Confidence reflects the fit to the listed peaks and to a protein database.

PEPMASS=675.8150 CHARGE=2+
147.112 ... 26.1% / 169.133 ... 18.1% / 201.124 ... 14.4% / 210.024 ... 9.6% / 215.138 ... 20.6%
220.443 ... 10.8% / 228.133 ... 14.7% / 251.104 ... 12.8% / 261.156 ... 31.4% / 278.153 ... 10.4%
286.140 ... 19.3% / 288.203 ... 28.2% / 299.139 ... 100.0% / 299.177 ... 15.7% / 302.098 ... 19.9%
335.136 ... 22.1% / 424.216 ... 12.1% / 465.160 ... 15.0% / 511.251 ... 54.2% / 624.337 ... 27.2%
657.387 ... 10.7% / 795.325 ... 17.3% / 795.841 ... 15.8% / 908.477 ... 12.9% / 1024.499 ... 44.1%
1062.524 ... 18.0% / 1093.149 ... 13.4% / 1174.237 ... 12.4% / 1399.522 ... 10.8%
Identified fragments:
m/z 299.14: a2
m/z 511.25: y4
m/z 1024.50: y9
m/z 261.16: y2
m/z 624.34: y5
m/z 147.11: y1
m/z 302.10: internal DDA
m/z 286.14: internal DAV
m/z 465.16: internal YDDA
m/z 201.12: internal IS
m/z 251.10: internal SY
m/z 424.22: y3
Call: YYDDAVISYNK
Estimated probability: 99%
Mods: none; Share of listed intensity explained: 59%; Cleavages seen: 6 of 10; Order not shown by the fragments: D3-V6

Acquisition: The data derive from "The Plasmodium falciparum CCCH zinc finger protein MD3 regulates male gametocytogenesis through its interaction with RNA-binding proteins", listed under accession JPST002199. Sample conditions: organism: Plasmodium falciparum. For digestion, trypsin was used. Fragmentation by HCD.